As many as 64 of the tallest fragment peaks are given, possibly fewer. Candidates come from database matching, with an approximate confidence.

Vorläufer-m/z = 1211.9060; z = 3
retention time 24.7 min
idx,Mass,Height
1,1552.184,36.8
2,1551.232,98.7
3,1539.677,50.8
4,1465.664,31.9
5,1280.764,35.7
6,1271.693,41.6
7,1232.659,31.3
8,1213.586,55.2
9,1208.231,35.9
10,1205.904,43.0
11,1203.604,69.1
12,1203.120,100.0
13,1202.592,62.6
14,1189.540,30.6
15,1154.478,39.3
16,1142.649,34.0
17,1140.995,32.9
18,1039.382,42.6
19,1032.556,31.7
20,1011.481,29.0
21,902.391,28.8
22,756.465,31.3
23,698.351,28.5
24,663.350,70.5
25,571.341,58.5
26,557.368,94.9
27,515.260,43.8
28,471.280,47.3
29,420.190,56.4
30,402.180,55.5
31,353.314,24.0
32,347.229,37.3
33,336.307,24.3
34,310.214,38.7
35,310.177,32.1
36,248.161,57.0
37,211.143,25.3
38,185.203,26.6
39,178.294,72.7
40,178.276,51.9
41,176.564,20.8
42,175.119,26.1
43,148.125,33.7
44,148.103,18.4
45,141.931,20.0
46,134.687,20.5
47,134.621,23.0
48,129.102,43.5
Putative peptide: ANFSLPEKC[Carbamidomethyl]DYMDEVTYGELEKEEAQPIVTK
Assignment confidence: 90%
Mods: carbamidomethylation on C9; Calculated monoisotopic mass: 3632.6902 Da; Error: +1.6 ppm; Matched intensity: 33%; Bonds covered: 8 of 30; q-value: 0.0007; Protein match: Heterogeneous nuclear ribonucleoprotein U-like protein 2 (Hnrnpul2, Q00PI9); Residues: 592-622; Taxon: Mus musculus; Residues whose order the peaks leave open: A1-S4, P6-L20, K22-E24, A25-Q26, P27-I28, T30-K31
Peak labels:
ion	m/z
y26^2	1551.232
y5	557.368
y2	248.161
b4	420.190
b4-18	402.180
b5-18	515.260
y1-18	129.102
parent-18^3	1205.904
y11	1271.693
internal PIV	310.214
y3	347.229
y10	1142.649
y7	756.465

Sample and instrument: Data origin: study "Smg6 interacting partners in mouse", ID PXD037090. The sample derives from Mus musculus. The proteins underwent trypsin digestion. MS instrument: LTQ Orbitrap Elite | fragmentation: HCD.